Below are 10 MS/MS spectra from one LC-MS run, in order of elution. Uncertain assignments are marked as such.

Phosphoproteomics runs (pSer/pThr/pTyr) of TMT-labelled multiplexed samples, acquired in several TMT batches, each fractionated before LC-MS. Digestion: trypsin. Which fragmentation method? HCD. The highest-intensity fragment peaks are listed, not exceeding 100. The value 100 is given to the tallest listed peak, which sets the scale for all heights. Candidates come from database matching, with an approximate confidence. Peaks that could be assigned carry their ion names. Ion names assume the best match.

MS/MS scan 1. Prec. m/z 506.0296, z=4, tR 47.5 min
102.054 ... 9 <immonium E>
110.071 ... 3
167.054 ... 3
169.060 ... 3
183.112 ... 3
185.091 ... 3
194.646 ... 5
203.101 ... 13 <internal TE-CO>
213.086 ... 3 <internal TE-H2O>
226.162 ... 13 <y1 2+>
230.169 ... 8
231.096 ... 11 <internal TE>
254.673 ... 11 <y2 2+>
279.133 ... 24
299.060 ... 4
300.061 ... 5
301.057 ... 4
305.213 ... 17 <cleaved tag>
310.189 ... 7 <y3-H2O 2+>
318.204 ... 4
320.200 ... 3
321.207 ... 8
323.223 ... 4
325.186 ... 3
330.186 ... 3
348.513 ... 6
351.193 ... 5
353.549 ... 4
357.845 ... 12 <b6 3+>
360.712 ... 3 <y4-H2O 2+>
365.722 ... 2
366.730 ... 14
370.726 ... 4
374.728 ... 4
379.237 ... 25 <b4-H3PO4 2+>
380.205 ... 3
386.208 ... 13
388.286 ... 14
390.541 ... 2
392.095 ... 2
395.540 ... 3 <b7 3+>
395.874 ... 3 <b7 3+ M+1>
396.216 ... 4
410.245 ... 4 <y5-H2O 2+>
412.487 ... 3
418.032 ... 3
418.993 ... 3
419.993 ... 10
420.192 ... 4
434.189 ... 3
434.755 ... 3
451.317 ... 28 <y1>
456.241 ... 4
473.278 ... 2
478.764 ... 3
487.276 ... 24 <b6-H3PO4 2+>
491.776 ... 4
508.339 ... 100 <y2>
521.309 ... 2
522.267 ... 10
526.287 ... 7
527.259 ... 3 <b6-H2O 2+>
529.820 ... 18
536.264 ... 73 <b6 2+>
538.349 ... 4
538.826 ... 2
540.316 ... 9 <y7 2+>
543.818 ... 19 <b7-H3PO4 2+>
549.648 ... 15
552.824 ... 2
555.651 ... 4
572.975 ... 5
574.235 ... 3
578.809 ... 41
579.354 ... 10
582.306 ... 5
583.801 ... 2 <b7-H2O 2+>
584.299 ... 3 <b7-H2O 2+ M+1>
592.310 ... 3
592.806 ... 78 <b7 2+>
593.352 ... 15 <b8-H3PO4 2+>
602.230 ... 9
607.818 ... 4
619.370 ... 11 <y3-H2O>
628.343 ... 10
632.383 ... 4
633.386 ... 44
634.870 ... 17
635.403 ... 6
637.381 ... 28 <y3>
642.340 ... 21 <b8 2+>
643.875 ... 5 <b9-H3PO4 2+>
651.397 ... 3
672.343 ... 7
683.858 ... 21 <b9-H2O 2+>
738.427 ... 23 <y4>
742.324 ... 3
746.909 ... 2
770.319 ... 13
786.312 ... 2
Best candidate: [TMTpro]-RRAS[Phospho]SEIVTEGK[TMTpro]
Match probability: 90%
Close rivals: [TMTpro]-RRASS[Phospho]EIVTEGK[TMTpro] (10%)
Precursor error: -3.5 ppm | Matched intensity: 56% | Residues whose order the peaks leave open: R1-S5

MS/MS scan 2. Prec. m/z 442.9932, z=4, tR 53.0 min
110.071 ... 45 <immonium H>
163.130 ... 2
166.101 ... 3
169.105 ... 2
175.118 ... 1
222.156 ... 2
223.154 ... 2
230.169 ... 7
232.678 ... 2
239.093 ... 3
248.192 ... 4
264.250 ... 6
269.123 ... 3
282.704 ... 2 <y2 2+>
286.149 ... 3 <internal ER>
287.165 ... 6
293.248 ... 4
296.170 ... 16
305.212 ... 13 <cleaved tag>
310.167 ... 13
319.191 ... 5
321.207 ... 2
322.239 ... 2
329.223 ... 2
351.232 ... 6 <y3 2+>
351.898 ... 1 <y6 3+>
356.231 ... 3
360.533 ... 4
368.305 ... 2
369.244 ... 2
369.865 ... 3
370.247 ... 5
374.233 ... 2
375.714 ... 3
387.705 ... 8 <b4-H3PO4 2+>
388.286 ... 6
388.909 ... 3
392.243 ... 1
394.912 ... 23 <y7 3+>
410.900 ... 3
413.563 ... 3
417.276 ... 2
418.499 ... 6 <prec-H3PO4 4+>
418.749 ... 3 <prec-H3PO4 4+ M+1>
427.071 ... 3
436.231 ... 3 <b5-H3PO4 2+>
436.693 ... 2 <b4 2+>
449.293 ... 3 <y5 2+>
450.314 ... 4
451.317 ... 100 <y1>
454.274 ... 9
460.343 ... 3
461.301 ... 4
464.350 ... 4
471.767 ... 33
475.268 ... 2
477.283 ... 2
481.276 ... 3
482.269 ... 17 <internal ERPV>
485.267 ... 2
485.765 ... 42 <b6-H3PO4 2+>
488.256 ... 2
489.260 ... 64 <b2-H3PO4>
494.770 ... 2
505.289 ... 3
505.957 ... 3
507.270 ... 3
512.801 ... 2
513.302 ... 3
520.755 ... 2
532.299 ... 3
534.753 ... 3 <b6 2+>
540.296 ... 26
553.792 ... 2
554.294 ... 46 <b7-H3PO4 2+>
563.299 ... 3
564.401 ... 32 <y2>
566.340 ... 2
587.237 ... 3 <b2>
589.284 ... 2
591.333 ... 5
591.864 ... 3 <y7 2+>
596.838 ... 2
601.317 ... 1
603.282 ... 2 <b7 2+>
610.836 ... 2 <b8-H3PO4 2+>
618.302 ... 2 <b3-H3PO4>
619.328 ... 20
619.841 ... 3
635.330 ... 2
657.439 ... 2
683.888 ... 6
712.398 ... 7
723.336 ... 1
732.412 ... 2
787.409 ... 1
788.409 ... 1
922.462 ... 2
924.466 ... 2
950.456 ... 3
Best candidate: [TMTpro]-S[Phospho]DERPVHIK[TMTpro]
Match probability: 90%
Precursor error: -5.2 ppm | Matched intensity: 58% | Residues whose order the peaks leave open: S1-D2, P5-V6

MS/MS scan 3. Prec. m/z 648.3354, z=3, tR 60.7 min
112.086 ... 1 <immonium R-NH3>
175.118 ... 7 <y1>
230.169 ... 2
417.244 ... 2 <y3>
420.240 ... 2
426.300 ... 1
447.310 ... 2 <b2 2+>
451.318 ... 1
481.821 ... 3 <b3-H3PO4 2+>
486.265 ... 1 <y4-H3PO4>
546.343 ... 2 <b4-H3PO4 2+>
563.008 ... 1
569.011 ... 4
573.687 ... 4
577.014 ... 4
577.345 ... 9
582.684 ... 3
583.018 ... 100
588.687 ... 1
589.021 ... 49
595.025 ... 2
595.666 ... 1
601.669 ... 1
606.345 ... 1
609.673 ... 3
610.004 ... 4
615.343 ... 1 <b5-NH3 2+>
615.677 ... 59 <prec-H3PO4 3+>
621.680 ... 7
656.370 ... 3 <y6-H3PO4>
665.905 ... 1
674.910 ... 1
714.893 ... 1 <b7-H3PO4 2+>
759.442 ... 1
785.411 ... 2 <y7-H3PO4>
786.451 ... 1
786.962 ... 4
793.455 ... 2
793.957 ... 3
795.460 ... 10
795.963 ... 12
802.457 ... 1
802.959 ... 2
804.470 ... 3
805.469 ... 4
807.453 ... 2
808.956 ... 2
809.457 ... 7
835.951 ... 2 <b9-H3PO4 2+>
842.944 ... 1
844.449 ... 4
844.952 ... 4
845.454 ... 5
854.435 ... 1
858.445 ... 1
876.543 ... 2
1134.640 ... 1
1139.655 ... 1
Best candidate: [TMTpro]-K[TMTpro]RS[Phospho]EGLS[Phospho]LER
Match probability: 90%
Precursor error: -4.7 ppm | Matched intensity: 23% | Residues whose order the peaks leave open: K1-R2, S3-S7, L8-E9

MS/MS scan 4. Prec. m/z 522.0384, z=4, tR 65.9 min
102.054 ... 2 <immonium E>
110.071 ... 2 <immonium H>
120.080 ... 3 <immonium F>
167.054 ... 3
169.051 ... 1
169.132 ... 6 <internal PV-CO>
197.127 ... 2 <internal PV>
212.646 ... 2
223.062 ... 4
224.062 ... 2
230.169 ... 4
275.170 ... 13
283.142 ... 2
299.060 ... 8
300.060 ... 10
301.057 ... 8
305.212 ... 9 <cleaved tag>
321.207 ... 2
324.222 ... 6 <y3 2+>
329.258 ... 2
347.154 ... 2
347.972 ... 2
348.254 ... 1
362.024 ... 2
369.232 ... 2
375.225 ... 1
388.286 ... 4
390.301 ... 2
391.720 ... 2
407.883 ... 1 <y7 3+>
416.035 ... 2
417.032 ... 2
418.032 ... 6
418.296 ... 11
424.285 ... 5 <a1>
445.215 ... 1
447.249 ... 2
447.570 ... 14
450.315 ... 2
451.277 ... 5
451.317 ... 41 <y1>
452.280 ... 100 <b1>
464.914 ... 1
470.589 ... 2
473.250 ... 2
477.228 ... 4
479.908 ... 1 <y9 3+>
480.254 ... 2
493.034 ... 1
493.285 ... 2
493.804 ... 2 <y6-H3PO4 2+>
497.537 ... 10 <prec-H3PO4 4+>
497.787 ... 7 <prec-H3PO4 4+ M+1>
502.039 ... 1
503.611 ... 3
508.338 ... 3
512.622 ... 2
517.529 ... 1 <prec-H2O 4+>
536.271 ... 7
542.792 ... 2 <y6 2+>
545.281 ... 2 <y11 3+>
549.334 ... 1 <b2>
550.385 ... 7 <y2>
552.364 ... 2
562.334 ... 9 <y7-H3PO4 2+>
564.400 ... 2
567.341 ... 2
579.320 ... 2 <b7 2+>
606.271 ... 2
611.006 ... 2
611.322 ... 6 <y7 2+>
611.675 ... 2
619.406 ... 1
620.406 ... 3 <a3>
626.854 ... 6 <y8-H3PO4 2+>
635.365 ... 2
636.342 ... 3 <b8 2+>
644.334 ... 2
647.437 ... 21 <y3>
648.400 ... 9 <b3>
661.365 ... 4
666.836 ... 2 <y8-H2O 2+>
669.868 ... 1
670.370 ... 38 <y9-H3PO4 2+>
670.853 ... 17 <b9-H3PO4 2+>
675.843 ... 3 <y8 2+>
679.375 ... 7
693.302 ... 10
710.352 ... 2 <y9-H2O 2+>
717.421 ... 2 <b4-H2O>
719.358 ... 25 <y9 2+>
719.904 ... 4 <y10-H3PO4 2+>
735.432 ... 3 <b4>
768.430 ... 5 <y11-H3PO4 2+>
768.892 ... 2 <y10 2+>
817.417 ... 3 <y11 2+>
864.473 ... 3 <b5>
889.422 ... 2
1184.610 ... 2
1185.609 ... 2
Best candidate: [TMTpro]-FPVSEHRNS[Phospho]PVK[TMTpro]
Match probability: 90%
Precursor error: +8.6 ppm | Matched intensity: 65% | Residues whose order the peaks leave open: none

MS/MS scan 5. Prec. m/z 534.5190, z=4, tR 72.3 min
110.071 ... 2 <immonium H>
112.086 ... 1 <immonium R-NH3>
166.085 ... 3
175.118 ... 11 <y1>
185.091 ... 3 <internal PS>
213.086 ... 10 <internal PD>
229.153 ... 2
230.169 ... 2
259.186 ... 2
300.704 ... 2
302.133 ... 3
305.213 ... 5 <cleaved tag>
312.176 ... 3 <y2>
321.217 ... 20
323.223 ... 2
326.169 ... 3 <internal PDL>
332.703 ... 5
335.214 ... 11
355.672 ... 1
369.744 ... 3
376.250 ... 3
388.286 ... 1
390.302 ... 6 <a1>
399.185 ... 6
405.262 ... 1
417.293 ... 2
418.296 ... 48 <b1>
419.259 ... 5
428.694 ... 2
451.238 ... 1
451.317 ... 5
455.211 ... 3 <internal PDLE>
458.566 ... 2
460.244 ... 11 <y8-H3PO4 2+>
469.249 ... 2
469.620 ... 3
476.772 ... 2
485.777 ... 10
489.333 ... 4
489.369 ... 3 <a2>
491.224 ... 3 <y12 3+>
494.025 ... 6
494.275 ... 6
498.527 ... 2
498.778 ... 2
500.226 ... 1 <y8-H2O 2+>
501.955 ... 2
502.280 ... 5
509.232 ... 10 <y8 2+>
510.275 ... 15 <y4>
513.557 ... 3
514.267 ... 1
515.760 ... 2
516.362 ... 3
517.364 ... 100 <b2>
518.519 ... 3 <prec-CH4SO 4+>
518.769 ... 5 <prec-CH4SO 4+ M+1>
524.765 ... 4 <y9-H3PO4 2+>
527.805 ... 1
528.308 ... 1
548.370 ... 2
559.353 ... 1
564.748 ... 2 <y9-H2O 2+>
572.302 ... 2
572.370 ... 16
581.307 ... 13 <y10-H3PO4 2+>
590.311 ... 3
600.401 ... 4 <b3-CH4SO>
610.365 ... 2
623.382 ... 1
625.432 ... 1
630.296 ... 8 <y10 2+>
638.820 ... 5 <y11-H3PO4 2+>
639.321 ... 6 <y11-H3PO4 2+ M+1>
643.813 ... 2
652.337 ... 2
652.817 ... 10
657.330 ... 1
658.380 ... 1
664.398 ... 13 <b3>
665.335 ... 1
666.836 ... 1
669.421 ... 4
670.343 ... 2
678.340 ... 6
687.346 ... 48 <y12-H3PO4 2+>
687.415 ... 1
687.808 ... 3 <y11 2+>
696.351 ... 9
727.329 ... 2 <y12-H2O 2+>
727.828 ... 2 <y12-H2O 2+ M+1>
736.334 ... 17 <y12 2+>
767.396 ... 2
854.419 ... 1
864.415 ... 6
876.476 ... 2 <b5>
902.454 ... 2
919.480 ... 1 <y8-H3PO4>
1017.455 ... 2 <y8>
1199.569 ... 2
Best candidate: [TMTpro]-IVM[Oxidation]PDLEPSRS[Phospho]PTHR
Match probability: 90%
Close rivals: [TMTpro]-IVM[Oxidation]PDLEPS[Phospho]RSPTHR (10%)
Precursor error: -4.6 ppm | Matched intensity: 63% | Residues whose order the peaks leave open: L6-E7, P8-S11, P12-T13

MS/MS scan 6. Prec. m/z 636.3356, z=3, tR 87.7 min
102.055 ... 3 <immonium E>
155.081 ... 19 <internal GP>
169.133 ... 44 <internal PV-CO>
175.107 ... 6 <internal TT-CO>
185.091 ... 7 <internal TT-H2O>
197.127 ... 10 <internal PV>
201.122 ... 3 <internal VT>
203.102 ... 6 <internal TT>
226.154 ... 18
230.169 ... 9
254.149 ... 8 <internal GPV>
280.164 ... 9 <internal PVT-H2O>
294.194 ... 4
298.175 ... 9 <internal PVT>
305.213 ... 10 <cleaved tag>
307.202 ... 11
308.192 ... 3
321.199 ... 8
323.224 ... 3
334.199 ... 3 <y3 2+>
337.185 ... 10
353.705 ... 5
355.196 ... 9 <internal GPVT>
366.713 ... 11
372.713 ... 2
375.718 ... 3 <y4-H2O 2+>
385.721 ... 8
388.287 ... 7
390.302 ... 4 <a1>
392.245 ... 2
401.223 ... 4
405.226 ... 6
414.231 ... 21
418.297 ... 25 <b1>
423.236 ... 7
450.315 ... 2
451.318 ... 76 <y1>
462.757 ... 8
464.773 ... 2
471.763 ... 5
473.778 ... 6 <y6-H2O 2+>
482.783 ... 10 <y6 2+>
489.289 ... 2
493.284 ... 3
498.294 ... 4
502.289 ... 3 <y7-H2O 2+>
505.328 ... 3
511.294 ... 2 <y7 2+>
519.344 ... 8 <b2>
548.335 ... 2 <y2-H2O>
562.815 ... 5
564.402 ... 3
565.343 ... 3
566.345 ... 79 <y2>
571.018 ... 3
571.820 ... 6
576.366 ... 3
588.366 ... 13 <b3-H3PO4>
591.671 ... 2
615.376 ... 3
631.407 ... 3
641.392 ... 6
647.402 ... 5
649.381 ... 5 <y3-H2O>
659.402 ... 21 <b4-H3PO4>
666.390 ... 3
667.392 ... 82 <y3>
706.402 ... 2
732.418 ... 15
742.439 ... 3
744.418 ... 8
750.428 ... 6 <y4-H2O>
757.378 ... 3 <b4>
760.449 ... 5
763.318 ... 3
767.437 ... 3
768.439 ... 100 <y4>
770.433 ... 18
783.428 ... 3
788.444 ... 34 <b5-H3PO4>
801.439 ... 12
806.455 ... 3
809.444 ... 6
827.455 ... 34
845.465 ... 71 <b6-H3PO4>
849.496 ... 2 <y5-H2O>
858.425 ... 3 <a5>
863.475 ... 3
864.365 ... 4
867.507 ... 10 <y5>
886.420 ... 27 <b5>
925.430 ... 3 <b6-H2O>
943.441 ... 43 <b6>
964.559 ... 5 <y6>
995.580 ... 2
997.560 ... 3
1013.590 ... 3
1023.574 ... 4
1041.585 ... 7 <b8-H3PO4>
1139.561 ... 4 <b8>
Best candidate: [TMTpro]-LTS[Phospho]AEGPVTTDK[TMTpro]
Match probability: 98%
Precursor error: -5.0 ppm | Matched intensity: 70% | Residues whose order the peaks leave open: S3-A4

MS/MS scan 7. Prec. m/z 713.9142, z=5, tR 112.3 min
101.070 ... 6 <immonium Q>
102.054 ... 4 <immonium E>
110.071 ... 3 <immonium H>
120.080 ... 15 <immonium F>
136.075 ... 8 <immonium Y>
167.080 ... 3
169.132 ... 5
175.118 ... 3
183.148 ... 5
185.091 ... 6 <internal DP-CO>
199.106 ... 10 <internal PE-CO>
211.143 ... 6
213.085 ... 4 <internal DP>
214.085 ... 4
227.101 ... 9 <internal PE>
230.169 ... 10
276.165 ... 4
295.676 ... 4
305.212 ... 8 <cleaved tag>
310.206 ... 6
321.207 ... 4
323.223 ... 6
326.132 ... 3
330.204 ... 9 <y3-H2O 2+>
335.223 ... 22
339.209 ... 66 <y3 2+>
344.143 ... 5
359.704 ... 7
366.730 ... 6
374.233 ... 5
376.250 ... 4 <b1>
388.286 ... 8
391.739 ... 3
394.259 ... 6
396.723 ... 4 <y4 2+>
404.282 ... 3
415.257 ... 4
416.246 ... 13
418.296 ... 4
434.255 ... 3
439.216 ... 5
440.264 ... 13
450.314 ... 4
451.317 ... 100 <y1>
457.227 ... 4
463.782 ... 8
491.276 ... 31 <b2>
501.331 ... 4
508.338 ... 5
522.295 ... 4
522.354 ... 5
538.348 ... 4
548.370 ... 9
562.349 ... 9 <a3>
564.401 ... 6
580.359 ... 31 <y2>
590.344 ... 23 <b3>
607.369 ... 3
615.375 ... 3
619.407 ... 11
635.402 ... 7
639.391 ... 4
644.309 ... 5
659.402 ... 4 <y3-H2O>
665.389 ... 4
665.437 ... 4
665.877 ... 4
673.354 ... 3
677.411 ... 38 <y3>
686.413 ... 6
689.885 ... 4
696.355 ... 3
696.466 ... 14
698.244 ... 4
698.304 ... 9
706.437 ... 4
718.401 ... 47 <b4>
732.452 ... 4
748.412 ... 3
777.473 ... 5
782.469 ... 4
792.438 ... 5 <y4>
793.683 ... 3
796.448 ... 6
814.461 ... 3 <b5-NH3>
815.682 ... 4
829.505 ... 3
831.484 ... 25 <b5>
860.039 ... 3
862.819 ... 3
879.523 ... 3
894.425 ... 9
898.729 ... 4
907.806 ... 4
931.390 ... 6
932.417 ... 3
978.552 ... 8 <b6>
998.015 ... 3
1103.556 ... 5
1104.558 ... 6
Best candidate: [TMTpro]-ADVQLFM[Oxidation]ADDAYSHHS[Phospho]GVDY[Phospho]ADPEK[TMTpro]
Match probability: 25%
Close rivals: [TMTpro]-ADVQLFM[Oxidation]ADDAYS[Phospho]HHSGVDY[Phospho]ADPEK[TMTpro] (20%); [TMTpro]-ADVQLFM[Oxidation]ADDAYS[Phospho]HHS[Phospho]GVDYADPEK[TMTpro] (20%); [TMTpro]-ADVQLFM[Oxidation]ADDAY[Phospho]SHHSGVDY[Phospho]ADPEK[TMTpro] (10%)

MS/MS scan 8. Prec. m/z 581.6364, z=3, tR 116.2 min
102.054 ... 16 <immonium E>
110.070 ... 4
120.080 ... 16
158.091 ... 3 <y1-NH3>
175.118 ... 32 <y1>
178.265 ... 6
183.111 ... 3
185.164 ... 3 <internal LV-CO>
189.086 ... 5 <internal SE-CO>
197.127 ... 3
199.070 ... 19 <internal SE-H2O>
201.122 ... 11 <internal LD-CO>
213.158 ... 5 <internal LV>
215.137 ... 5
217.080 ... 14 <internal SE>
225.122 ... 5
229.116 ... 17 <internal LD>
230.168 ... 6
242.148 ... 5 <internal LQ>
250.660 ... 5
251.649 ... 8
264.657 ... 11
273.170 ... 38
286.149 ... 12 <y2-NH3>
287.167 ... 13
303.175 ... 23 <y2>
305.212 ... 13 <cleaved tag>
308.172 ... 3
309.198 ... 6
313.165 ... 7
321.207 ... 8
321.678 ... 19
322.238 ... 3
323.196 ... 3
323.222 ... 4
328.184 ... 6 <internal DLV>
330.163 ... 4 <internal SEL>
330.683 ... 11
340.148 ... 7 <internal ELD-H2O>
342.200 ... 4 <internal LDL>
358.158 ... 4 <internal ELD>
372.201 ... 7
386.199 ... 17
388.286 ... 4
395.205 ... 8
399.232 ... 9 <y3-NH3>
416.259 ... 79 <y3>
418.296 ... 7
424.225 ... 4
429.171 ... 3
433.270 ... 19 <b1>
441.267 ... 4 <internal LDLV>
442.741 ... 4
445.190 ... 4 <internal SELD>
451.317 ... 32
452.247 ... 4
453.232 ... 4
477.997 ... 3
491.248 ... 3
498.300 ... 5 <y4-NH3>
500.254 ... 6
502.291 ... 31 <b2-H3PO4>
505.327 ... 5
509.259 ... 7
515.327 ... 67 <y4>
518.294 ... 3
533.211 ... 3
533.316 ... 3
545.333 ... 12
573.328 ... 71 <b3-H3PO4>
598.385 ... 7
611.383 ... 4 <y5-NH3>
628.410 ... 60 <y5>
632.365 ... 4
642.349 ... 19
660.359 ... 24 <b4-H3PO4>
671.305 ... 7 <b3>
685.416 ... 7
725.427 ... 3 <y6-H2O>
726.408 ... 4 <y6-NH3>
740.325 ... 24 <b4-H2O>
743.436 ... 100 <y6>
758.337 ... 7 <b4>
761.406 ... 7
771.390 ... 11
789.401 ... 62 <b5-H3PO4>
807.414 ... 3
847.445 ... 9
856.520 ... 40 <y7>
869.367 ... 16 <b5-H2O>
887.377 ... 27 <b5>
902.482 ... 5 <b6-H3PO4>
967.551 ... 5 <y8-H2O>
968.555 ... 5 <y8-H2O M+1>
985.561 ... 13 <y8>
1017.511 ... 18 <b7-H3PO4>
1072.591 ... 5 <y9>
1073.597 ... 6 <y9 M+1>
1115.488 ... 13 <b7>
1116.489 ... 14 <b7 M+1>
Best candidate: [TMTpro]-QS[Phospho]ASELDLVLQR
Match probability: 99%
Precursor error: -3.6 ppm | Matched intensity: 71% | Residues whose order the peaks leave open: S2-A3

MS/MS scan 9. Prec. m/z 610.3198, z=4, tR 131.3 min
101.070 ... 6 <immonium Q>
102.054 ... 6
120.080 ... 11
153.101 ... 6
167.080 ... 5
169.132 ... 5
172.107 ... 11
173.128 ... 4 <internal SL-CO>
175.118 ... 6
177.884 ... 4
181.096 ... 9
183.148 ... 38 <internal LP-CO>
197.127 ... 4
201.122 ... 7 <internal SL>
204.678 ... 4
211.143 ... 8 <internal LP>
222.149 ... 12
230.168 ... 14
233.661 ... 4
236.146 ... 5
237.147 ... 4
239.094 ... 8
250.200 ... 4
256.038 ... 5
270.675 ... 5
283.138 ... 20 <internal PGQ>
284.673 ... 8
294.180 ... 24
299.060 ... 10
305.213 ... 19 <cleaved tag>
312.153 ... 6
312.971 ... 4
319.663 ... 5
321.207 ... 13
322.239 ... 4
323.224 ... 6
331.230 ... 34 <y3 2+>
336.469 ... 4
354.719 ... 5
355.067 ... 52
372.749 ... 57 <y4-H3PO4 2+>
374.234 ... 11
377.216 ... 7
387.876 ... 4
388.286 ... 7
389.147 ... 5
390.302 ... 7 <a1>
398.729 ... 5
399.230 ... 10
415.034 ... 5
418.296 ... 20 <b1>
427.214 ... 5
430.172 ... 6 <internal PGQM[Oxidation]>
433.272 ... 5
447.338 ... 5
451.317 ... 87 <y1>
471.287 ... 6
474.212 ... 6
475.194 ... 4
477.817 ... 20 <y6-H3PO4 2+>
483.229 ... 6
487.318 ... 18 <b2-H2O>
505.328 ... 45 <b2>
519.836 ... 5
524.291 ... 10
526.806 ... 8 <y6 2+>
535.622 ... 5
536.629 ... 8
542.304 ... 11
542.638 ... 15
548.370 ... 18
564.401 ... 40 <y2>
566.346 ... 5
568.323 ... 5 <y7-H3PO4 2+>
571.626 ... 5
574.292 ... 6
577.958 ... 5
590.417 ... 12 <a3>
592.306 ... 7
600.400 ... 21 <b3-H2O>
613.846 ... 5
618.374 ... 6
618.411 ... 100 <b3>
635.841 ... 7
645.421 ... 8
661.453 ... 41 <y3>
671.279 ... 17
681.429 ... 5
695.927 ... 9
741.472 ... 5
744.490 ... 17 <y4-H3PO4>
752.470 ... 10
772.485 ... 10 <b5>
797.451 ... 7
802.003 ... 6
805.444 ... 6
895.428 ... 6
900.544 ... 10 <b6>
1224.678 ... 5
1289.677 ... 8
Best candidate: [TMTpro]-ISLPGQM[Oxidation]TGT[Phospho]PIT[Phospho]PLK[TMTpro]
Match probability: 90%
Close rivals: [TMTpro]-ISLPGQM[Oxidation]T[Phospho]GTPIT[Phospho]PLK[TMTpro] (5%)
Precursor error: -3.6 ppm | Matched intensity: 54% | Residues whose order the peaks leave open: P4-G5, M7-T10, P11-T13

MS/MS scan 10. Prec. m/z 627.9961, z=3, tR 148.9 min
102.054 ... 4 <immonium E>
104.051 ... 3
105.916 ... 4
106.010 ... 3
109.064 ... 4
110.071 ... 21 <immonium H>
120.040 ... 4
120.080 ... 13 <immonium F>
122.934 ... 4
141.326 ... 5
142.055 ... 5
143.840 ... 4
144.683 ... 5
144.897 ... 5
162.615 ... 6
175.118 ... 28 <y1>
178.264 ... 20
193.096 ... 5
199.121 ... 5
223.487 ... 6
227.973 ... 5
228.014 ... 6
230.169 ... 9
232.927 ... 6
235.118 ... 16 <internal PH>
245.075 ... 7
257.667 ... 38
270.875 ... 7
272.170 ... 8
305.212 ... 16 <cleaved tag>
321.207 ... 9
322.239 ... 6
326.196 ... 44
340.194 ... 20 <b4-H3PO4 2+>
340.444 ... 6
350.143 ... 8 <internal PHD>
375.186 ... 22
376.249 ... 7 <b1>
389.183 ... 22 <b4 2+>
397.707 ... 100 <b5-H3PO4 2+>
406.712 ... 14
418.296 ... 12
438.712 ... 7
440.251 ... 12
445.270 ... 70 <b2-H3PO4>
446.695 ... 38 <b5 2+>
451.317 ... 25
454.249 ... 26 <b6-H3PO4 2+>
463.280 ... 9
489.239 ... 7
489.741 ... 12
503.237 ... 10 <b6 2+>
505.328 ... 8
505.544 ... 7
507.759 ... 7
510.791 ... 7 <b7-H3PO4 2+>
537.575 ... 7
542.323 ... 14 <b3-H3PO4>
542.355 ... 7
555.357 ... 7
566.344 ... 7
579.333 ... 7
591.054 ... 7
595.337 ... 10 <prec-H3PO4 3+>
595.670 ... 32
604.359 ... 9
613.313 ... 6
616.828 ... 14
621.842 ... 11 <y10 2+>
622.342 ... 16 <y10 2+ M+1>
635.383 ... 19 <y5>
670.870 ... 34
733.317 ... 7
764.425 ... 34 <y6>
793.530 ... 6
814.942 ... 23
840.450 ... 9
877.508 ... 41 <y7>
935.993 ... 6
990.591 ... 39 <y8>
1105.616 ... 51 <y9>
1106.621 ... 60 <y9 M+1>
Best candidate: [TMTpro]-AS[Phospho]PHDILETIFVR
Match probability: 95%
Precursor error: -3.0 ppm | Matched intensity: 55% | Residues whose order the peaks leave open: S2-P3, T9-V12